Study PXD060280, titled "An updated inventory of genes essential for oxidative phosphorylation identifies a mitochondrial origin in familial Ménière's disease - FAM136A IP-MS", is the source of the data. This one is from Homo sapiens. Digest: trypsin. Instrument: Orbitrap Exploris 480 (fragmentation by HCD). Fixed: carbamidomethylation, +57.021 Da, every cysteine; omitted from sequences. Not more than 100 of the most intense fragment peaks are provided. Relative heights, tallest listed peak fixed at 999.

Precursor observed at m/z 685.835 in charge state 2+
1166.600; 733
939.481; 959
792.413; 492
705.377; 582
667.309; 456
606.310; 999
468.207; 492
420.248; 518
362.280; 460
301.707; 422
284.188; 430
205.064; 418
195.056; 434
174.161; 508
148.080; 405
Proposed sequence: GM[Oxidation]GGLFSVGETTAK
Estimated confidence: 90%
Modified residues: oxidation on M2
Chemical formula: C58H95N15O21S
Cleavages seen: 6 of 13
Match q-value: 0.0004
Protein's organism: Homo sapiens
Precursor neutral mass: 1369.655 Da
Residues the ladder does not order: G1-M2, G3-L5, G9-E10, T11-K14
Fragment ions: 205.064 (b2), 420.248 (y4), 606.310 (y6), 705.377 (y7), 792.413 (y8), 939.481 (y9), 1166.600 (y12)